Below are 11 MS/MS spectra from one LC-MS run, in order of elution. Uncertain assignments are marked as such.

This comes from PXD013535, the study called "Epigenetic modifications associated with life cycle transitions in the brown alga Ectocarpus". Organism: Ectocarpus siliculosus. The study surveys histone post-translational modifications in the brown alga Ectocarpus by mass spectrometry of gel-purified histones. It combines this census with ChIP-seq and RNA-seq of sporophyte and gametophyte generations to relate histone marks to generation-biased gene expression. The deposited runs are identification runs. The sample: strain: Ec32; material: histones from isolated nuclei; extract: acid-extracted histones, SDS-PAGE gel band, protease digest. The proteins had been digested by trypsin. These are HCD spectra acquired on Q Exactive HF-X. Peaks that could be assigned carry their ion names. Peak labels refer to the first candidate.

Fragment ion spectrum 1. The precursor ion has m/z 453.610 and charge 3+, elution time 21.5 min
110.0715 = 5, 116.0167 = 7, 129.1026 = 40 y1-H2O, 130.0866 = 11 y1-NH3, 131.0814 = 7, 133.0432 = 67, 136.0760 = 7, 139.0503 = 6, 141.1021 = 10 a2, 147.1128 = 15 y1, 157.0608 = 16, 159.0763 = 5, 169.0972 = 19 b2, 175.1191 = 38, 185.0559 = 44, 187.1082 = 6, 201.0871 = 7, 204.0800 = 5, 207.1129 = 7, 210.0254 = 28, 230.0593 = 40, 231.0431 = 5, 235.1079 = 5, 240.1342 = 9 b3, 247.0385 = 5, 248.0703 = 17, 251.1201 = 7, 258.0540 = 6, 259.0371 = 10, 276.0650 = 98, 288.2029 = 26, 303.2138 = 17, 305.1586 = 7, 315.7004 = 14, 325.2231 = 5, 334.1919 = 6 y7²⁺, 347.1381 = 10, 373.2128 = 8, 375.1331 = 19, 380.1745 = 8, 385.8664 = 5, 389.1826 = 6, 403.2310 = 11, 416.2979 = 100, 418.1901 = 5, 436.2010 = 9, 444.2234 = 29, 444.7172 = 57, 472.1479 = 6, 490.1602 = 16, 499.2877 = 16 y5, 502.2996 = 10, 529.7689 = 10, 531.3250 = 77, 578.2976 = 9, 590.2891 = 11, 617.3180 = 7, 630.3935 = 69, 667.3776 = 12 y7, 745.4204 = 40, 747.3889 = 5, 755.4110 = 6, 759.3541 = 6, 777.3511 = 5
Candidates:
* PAAPVKKPAPPASK	65%
Precursor neutral mass: 1357.808 Da

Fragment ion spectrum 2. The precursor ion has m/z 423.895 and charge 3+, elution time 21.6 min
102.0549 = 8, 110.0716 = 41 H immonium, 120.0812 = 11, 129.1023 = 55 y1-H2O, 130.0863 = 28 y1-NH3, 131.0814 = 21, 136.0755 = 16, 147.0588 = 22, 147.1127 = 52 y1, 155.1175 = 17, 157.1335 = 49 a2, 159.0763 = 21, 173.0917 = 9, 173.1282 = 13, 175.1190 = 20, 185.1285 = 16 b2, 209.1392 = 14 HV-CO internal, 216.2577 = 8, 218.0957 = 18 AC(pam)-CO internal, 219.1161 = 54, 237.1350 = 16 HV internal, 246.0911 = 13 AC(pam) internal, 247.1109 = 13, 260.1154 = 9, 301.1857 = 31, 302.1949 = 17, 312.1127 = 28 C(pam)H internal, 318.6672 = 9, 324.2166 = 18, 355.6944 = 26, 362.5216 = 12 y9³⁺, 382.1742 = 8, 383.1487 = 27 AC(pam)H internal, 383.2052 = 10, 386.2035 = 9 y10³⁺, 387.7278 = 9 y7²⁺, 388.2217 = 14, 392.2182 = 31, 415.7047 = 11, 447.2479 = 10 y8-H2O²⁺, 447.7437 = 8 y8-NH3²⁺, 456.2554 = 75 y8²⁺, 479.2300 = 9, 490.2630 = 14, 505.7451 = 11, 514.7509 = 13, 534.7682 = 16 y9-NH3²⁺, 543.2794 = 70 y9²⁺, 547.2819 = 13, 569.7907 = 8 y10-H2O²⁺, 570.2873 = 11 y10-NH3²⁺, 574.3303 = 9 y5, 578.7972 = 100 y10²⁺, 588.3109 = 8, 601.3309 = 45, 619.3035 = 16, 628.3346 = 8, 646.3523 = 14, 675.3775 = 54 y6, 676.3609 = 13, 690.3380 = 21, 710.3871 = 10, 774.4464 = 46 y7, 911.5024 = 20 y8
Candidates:
* IAC(pam)HVTVRGDK	90%
Modified residues: propionamide on C3 | Theoretical neutral mass: 1268.6659 Da | Share of listed intensity explained: 57% | Precursor neutral mass: 1268.663 Da | Order taken from the database: V7-D10

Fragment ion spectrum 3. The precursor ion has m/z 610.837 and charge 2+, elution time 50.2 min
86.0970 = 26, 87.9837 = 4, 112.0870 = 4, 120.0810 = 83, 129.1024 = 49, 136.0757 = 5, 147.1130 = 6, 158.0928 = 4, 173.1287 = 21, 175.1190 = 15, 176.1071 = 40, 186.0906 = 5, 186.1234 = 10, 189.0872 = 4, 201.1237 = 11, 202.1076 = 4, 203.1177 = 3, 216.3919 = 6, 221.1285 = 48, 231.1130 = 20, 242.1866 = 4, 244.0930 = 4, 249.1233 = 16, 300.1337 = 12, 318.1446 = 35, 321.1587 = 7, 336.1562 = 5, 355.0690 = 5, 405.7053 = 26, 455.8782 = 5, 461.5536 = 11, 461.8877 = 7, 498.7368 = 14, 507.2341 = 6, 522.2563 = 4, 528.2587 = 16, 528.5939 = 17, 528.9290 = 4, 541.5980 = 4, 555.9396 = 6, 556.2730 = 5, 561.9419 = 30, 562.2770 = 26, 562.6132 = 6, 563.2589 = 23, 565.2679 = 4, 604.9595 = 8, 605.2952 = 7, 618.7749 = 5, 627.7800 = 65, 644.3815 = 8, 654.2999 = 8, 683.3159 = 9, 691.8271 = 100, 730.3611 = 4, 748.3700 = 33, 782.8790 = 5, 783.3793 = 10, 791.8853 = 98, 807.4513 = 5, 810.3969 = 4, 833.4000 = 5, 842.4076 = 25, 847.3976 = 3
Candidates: unassigned
Precursor neutral mass: 1219.659 Da

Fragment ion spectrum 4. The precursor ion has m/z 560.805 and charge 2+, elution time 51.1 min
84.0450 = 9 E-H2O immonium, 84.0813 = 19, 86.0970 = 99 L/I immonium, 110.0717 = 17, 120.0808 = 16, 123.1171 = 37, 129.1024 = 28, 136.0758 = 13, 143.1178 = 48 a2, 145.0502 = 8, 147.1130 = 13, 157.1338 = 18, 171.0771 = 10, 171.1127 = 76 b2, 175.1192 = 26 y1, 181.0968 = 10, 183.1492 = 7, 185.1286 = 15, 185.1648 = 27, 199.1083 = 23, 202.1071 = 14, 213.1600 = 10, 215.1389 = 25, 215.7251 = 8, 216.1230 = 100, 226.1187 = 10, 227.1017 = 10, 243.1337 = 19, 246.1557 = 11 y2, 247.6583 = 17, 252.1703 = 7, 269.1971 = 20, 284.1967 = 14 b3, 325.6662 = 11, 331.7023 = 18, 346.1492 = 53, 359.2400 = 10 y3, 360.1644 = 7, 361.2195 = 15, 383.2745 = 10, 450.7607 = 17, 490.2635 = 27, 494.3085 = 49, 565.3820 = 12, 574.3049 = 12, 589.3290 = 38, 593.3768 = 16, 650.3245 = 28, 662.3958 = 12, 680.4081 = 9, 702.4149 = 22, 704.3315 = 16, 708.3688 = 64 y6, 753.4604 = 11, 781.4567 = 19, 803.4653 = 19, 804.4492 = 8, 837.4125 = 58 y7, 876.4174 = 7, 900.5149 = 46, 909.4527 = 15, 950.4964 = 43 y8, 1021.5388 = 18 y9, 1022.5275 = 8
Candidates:
* VALESM(diox)VLAR	90%
Modified residues: dioxidation on M6 | Theoretical neutral mass: 1119.5958 Da | Share of listed intensity explained: 32% | Precursor neutral mass: 1119.595 Da | Order taken from the database: S5-V7

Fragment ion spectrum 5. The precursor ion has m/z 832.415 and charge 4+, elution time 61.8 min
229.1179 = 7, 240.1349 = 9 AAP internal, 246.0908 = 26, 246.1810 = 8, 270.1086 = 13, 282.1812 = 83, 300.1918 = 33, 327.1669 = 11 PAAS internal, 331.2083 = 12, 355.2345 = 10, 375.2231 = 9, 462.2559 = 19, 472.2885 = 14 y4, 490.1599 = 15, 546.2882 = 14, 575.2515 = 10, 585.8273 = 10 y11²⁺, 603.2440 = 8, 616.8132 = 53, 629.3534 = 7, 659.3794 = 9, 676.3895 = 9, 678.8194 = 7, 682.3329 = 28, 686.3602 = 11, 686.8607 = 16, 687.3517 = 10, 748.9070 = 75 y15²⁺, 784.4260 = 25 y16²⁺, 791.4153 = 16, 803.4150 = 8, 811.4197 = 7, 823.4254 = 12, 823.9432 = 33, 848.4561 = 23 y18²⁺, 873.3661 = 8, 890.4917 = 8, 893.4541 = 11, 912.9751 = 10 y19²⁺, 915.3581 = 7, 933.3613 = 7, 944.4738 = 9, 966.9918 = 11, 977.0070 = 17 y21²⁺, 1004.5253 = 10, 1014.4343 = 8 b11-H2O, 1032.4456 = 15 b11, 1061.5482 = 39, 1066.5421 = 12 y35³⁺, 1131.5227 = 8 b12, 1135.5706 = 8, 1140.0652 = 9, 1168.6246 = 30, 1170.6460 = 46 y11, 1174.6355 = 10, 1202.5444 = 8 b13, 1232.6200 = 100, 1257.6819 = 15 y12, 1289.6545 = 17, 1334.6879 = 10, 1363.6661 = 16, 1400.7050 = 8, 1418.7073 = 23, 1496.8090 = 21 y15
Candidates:
* EDTTGDAATAVVATAGAEGAAPAASPAATETKPSLR	90%
Modified residues: none | Theoretical neutral mass: 3325.6274 Da | Share of listed intensity explained: 28% | Precursor neutral mass: 3325.631 Da | Order taken from the database: D2-V11, T14-A15, G16-A17, G19-A20, P22-A24, P26-K32, P33-R36

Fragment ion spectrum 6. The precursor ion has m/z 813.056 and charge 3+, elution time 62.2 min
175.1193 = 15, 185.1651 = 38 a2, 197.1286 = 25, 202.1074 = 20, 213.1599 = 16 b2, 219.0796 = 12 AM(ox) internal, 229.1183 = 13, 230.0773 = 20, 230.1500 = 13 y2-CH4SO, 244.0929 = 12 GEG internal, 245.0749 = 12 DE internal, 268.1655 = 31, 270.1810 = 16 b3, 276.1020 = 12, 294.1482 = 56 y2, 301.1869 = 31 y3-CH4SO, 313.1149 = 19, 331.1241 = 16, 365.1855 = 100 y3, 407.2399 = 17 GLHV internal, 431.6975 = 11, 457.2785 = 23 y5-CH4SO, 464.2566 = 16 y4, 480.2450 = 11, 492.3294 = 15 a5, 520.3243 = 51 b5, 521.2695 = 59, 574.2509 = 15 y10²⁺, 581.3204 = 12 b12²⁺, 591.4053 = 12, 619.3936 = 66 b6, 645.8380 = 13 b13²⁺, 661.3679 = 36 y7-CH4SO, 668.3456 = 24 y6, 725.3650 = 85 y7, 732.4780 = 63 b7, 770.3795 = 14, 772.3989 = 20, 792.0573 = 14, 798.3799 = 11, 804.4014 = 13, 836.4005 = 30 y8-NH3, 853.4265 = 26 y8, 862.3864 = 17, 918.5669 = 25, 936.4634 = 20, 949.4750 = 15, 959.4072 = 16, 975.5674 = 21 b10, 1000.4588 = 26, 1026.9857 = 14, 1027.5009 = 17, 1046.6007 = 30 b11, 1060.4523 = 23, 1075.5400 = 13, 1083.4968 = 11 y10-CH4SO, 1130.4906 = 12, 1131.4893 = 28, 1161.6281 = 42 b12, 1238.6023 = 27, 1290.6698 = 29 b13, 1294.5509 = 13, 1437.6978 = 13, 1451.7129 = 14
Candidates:
* VIGLHVIGEGADEMM(diox)QGFGVAM(ox)K	60%
* VIGLHVIGEGADEM(diox)MQGFGVAM(ox)K	30%
Positional isomers that this scan does not fully resolve.
Precursor neutral mass: 2436.146 Da

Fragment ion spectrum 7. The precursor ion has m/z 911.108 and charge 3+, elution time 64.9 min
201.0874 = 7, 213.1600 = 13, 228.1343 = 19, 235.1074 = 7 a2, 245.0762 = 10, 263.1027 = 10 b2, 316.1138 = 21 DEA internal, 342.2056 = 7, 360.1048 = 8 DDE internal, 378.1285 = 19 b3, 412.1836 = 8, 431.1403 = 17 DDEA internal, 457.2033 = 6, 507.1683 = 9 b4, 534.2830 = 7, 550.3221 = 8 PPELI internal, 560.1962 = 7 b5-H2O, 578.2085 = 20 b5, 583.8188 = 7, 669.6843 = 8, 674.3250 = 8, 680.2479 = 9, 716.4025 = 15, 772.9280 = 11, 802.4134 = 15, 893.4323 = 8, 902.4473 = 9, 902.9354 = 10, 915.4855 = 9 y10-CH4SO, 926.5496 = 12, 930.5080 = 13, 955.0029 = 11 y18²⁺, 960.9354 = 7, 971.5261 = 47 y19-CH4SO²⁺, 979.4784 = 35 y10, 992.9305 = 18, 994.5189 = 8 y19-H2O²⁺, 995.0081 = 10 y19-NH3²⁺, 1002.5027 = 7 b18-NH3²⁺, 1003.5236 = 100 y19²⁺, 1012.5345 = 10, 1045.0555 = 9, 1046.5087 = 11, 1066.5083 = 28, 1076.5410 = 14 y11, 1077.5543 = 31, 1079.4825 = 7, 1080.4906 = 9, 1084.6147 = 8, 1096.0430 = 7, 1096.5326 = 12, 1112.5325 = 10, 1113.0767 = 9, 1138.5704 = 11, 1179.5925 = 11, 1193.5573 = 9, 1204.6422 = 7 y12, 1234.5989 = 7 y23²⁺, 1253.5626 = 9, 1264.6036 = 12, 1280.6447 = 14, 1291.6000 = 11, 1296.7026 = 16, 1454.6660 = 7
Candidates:
* FDDEAFPPELIHDKPGVLSM(ox)ANSGK picked at isotope +1	75%
* FDDEAFPPELIHDKP(ox)GVLSMANSGK picked at isotope +1	10%
Positional isomers that this scan does not fully resolve.
Precursor neutral mass: 2730.302 Da (M+1 peak)

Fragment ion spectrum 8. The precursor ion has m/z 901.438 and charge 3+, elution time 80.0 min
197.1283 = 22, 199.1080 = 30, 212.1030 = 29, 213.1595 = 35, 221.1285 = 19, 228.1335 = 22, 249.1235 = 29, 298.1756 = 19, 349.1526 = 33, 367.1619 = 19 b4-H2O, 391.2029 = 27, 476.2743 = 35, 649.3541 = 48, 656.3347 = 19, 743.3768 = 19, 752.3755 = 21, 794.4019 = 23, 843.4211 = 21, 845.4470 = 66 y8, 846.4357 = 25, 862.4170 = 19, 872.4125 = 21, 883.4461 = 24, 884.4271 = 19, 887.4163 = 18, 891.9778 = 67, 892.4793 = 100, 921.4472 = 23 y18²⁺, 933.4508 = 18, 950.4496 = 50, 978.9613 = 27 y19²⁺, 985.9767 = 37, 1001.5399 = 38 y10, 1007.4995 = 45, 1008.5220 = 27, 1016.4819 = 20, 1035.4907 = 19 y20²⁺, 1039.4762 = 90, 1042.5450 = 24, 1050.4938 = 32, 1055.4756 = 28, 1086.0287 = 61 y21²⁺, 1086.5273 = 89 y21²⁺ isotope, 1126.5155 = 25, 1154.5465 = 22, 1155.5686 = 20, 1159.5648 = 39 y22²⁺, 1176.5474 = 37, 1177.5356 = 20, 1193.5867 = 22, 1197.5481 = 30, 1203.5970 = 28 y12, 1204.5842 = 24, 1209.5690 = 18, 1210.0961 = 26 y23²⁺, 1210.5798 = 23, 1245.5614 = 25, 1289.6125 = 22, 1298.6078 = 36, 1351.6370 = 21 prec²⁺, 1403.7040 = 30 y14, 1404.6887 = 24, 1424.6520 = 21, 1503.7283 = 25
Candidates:
* EGPTFTIDVSDHSLSDGVGSLNLEGR	90%
Modified residues: none | Theoretical neutral mass: 2701.2831 Da | Share of listed intensity explained: 24% | Precursor neutral mass: 2701.292 Da | Order taken from the database: E1-P3, V9-H12, S13-L14, S15-D16, G17-V18, G19-R26

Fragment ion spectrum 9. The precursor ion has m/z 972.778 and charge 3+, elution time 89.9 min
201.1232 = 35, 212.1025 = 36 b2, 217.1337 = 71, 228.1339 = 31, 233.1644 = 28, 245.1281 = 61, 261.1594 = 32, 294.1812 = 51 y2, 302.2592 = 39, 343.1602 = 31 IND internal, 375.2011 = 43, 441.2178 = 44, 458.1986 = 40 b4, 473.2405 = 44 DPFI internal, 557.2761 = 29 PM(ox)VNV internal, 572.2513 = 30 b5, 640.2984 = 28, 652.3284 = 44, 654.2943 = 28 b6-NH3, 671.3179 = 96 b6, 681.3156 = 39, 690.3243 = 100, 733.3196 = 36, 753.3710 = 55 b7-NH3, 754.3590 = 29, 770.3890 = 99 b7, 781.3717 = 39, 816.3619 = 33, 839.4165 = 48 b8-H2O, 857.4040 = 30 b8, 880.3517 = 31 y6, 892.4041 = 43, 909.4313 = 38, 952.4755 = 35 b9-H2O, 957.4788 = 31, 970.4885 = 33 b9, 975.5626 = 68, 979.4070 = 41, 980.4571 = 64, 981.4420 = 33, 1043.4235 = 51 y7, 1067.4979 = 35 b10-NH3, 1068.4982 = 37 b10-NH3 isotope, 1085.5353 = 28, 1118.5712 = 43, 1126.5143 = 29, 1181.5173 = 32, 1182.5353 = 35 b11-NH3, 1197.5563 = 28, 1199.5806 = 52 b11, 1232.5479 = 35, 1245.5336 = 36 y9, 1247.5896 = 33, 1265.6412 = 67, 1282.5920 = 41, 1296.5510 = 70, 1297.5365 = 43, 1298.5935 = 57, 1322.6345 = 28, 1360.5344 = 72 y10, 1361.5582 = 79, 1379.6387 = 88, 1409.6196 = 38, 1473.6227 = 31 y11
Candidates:
* NPM(ox)VNVVSINDPFIDTTYM(diox)EYMFK	50%
* NPM(ox)VNVVSINDPFIDTTYMEYM(diox)FK	35%
Positional isomers that this scan does not fully resolve.
Precursor neutral mass: 2915.312 Da

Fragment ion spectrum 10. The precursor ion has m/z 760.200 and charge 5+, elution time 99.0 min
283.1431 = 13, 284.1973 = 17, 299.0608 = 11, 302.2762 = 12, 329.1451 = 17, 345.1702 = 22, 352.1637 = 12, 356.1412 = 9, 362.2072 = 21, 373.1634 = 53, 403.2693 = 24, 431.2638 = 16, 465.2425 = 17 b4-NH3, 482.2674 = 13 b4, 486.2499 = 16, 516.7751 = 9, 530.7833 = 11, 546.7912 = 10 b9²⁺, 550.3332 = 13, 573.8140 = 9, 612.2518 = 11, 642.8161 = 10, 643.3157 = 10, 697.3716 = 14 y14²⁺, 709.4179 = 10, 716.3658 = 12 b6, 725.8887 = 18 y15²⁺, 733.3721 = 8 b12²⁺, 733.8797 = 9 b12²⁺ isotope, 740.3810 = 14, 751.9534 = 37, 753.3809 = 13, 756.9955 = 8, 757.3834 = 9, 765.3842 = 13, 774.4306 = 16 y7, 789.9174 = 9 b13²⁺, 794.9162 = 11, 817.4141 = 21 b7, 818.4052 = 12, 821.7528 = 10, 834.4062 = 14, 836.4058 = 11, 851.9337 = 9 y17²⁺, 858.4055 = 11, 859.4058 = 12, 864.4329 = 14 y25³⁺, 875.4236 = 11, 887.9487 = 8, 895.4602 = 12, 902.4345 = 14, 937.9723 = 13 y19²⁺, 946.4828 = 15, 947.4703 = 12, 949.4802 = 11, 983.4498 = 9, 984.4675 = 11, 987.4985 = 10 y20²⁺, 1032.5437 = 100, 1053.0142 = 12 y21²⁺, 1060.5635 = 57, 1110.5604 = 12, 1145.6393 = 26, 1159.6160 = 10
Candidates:
* RLPDYATKFIEMILMVTADHGPAVSGAHNTIVTAR picked at isotope +1	90%
Modified residues: none | Theoretical neutral mass: 3794.9600 Da | Share of listed intensity explained: 20% | Precursor neutral mass: 3795.964 Da (M+1 peak) | Order taken from the database: R1-D4, Y5-A6, K8-F9, E11-M12, T17-A18, D19-H20, P22-H28, N29-R35

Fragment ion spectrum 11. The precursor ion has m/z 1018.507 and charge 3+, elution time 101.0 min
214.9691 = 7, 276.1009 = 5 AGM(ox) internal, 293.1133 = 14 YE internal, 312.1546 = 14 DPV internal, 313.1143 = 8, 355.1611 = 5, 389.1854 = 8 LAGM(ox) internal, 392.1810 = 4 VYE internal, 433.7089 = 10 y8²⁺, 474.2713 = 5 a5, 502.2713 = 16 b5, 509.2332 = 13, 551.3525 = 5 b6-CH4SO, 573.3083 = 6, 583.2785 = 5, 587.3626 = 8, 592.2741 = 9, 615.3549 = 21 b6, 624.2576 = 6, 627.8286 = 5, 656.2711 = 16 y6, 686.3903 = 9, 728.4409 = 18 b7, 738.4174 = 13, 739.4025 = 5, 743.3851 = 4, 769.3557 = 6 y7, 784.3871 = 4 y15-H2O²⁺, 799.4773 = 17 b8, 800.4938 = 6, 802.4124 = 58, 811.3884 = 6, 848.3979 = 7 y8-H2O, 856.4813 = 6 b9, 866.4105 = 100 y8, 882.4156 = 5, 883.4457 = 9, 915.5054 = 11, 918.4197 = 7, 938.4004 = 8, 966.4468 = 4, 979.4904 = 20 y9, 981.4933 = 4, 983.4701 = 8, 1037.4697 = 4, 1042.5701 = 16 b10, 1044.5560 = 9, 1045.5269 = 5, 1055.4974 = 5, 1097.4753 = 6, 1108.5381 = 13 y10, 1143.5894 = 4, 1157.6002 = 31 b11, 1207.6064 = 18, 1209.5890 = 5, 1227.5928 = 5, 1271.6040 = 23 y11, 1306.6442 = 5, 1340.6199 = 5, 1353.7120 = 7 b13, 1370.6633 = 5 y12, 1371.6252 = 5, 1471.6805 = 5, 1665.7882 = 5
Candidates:
* LLAGM(ox)IIAGWDPVDGGTVYEIPLGGTM(diox)MK	45%
* LLAGM(ox)IIAGWDPVDGGTVYEIPLGGTMM(diox)K	45%
Positional isomers that this scan does not fully resolve.
Precursor neutral mass: 3052.499 Da